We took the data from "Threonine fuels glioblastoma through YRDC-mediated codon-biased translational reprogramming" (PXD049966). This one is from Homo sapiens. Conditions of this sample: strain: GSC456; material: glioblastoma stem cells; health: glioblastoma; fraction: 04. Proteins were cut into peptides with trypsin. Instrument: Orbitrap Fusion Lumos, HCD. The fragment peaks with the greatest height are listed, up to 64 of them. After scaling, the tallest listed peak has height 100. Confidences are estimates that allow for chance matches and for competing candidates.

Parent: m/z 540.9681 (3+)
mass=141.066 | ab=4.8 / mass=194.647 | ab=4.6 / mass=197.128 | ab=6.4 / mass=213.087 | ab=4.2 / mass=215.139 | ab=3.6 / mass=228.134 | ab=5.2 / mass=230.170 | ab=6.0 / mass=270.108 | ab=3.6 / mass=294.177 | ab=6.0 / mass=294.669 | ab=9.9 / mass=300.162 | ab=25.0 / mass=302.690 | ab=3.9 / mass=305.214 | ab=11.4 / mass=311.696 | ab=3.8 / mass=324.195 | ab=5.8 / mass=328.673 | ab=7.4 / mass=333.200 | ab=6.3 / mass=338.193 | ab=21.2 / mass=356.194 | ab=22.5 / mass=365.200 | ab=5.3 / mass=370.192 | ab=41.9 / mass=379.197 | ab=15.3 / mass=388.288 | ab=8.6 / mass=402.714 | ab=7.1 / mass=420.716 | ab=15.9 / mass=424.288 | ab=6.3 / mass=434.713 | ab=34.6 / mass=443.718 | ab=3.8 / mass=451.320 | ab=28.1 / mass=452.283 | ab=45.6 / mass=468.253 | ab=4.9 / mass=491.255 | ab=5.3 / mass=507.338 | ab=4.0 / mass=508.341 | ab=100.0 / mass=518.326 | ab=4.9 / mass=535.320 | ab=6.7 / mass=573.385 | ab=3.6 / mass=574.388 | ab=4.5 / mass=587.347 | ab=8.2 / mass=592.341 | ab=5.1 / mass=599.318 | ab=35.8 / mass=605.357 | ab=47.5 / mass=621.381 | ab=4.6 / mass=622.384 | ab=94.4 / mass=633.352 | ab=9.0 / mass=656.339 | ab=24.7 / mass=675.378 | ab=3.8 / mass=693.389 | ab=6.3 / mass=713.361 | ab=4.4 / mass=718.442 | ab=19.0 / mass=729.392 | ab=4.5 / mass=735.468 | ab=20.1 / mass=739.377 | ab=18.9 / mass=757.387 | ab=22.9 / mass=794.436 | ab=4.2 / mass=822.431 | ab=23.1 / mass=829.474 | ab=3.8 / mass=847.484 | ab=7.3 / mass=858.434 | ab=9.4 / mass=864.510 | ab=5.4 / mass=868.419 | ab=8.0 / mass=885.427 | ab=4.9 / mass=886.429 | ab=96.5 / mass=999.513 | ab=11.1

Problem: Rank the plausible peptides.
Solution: (tmtpro)-FM(ox)GTELNGK(tmtpro) (very strong)

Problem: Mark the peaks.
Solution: 228.134 int(LN) | 305.214 intact tag | 311.696 y3²⁺ | 424.288 a1 | 451.320 y1 | 452.283 b1 | 508.341 y2 | 535.320 b2-CH4SO | 592.341 b3-CH4SO | 599.318 b2 | 605.357 y3-NH3 | 622.384 y3 | 656.339 b3 | 693.389 b4-CH4SO | 718.442 y4-NH3 | 729.392 a4 | 735.468 y4 | 739.377 b4-H2O | 757.387 b4 | 822.431 b5-CH4SO | 847.484 y5-NH3 | 858.434 a5 | 864.510 y5 | 868.419 b5-H2O | 886.429 b5 | 999.513 b6

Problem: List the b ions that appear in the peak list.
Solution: b1, b2, b3, b4, b5 and b6.

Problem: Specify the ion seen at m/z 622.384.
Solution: The peak at m/z 622.384 belongs to y3, i.e. the last 3 residues (NGK), charge 1+.

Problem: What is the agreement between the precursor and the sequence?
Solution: The m/z calculates to 540.9686, so the error is -0.8 ppm.